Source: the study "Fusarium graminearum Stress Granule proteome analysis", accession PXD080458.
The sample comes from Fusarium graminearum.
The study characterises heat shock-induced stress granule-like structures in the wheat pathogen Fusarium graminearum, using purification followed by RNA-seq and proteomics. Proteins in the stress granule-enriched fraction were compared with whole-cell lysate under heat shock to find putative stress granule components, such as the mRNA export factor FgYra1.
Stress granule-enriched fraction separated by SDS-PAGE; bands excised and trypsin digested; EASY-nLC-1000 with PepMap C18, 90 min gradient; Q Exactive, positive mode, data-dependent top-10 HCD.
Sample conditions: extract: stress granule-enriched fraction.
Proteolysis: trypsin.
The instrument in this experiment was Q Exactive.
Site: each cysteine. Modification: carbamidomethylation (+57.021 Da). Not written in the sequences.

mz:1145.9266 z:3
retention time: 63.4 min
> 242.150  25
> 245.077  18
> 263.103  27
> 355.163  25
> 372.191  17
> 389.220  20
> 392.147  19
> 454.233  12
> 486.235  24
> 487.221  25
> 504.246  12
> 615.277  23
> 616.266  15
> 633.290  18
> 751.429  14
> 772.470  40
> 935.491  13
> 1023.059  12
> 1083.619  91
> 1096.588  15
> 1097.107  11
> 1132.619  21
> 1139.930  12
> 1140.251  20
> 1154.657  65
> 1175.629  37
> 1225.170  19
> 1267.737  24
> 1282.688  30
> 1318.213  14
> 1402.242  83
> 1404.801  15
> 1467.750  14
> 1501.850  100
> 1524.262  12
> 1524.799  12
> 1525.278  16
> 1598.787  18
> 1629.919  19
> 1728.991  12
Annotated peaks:
b2: 242.150
int(DE): 245.077
int(FD): 263.103
int(PAAD): 355.163
b3-NH3: 372.191
b3: 389.220
int(FDE): 392.147
int(PAADV): 454.233
b4-H2O: 486.235
b4-NH3: 487.221
b4: 504.246
b5-H2O: 615.277
b5-NH3: 616.266
b5: 633.290
y14²⁺: 751.429
y7: 772.470
y19²⁺: 1023.059
y10: 1083.619
y20²⁺: 1096.588
precursor-H2O³⁺: 1139.930
precursor-NH3³⁺: 1140.251
y11: 1154.657
y22²⁺: 1175.629
y23²⁺: 1225.170
y12: 1267.737
y24²⁺: 1282.688
y25²⁺: 1318.213
y27²⁺: 1402.242
y13: 1404.801
y14: 1501.850
y29²⁺: 1524.262
y15: 1629.919
y16: 1728.991
Possible sequences:
#1 QLFDEPAADVSAFTSQVQPHLAPVDTVNAVIR - 99%
Mods: none
Formula: C153H239N41O49
Monoisotopic mass: 3434.7470 Da
Backbone bonds with an ion: 18 of 31
Source protein: Gfo/Idh/MocA-like oxidoreductase N-terminal domain-containing protein (FUG_LOCUS477510, A0A2H3HBW3)
Position in protein: 209-240
Species: Gibberella zeae
Residues the ladder does not order: Q1-L2, P6-A7, S11-A12, T14-Q16, P23-D25, T26-R32